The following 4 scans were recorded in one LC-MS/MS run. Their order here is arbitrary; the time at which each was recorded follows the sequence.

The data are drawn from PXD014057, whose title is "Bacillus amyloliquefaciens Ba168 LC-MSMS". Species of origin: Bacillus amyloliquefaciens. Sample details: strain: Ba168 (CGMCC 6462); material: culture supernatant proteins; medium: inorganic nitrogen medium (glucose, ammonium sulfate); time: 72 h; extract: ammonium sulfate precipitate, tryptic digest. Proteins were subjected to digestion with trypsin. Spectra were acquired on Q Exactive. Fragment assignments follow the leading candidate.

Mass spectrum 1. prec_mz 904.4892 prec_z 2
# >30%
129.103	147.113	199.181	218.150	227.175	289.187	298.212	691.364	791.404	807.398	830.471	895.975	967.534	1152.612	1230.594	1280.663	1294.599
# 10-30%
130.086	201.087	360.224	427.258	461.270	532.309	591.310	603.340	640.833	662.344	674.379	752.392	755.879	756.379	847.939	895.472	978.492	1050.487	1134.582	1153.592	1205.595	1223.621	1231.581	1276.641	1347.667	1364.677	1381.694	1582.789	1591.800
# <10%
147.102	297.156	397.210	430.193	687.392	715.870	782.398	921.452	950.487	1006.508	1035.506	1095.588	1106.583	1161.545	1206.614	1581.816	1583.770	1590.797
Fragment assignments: 147.113 (y1), 218.150 (y2), 289.187 (y3), 360.224 (y4), 461.270 (y5), 532.309 (y6), 603.340 (y7), 674.379 (y8), 830.471 (y10), 967.534 (y11), 1095.588 (y12), 1152.612 (y13), 1280.663 (y15), 640.833 (y15^2), 1381.694 (y16), 691.364 (y16^2), 755.879 (y17^2), 1581.816 (y18), 791.404 (y18^2), 847.939 (y19^2), 227.175 (b2), 298.212 (b3), 427.258 (b4), 978.492 (b10), 1035.506 (b11), 1134.582 (b12), 1276.641 (b14), 1590.797 (b18), 129.103 (y1-H2O), 130.086 (y1-NH3), 950.487 (y11-NH3), 1206.614 (y14-NH3), 1364.677 (y16-NH3), 782.398 (y18-H2O^2), 715.870 (b16-H2O^2), 199.181 (a2), 895.472 (p-H2O^2), 895.975 (p-NH3^2), 201.087 (int AE)
Candidates, best first:
- IIAETGAGQHGVAAATAAAK (prob. 99%)
Retention time: 32.6 min

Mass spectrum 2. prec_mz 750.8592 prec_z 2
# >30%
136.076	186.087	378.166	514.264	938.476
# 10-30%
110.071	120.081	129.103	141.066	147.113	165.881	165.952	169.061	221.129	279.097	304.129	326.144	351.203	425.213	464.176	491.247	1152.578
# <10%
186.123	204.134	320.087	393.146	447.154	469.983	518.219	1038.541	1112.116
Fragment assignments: 147.113 (y1), 204.134 (y2), 351.203 (y3), 514.264 (y4), 938.476 (y8), 1152.578 (y10), 186.087 (b2), 464.176 (b4), 129.103 (y1-H2O), 186.123 (y2-H2O), 169.061 (b2-NH3), 447.154 (b4-NH3), 279.097 (int YD), 326.144 (int PNN), 378.166 (int YDV), 425.213 (int VPNN), 120.081 (imm(F)), 136.076 (imm(Y))
Candidates, best first:
- ANYDVPNNVYFGK (prob. 99%)
Retention time: 51.4 min

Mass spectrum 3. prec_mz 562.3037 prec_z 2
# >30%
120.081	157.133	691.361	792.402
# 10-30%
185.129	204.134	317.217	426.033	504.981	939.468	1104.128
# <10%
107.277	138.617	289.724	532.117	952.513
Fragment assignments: 204.134 (y2), 317.217 (y3), 691.361 (y7), 792.402 (y8), 939.468 (y9), 185.129 (b2), 157.133 (a2), 120.081 (imm(F))
Candidates, best first:
- LAFTGSTEIGK (prob. 99%)
Retention time: 44.3 min

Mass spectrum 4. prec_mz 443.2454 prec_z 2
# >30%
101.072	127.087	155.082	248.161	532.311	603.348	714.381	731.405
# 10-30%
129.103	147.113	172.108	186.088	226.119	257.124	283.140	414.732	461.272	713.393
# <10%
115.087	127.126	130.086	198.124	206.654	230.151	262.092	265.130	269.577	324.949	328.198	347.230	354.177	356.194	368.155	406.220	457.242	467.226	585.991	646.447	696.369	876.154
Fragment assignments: 147.113 (y1), 248.161 (y2), 347.230 (y3), 461.272 (y4), 532.311 (y5), 603.348 (y6), 731.405 (y7), 414.732 (y8^2), 155.082 (b2), 283.140 (b3), 354.177 (b4), 129.103 (y1-H2O), 130.086 (y1-NH3), 230.151 (y2-H2O), 713.393 (y7-H2O), 714.381 (y7-NH3), 406.220 (y8-NH3^2), 265.130 (b3-H2O), 127.087 (a2), 186.088 (int AN), 198.124 (int PQ-CO), 226.119 (int PQ), 257.124 (int AAN), 356.194 (int AANV), 101.072 (imm(Q))
Candidates, best first:
- GPQAANVTK (prob. 90%)
Retention time: 14.4 min